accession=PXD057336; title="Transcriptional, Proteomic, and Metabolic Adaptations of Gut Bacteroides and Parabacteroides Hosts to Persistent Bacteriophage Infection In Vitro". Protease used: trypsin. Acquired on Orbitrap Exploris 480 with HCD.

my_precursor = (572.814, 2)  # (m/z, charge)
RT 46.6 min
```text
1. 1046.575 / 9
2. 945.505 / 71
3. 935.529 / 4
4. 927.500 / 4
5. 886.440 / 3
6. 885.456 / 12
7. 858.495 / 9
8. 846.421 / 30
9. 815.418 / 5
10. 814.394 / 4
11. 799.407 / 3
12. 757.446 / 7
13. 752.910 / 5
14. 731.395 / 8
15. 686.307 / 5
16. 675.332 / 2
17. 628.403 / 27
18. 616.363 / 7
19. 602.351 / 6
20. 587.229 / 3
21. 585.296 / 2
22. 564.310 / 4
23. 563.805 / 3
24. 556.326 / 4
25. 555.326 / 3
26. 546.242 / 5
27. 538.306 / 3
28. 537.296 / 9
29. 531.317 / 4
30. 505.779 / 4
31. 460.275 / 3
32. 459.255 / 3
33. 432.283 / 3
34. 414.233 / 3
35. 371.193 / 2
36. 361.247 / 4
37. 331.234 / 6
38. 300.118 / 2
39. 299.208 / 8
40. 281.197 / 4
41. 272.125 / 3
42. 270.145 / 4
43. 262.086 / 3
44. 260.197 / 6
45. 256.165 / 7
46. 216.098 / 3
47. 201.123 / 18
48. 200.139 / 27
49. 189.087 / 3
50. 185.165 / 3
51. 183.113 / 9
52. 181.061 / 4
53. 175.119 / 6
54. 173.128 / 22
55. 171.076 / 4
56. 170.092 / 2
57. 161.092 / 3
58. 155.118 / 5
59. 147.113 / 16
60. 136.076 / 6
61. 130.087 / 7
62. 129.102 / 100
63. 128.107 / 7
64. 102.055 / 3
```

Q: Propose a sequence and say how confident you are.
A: AKVDEAAEALK - 99%

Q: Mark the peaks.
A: 102.06 (Imm-E); 129.10 (y1-H2O); 130.09 (y1-NH3); 147.11 (y1); 183.11 (b2-NH3); 200.14 (b2); 260.20 (y2); 272.13 (int(EAA)); 281.20 (b3-H2O); 299.21 (b3); 331.23 (y3); 414.23 (b4); 460.28 (y4); 531.32 (y5); 537.30 (y10++); 563.81 (p-H2O++); 564.31 (p-H2O++ isotope); 602.35 (y6); 731.40 (y7); 814.39 (b8); 846.42 (y8)

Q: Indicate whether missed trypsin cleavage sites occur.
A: 1, located after K2.

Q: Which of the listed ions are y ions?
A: y1, y2, y3, y4, y5, y6, y7, y8 and y10.

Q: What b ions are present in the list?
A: b2, b3, b4 and b8.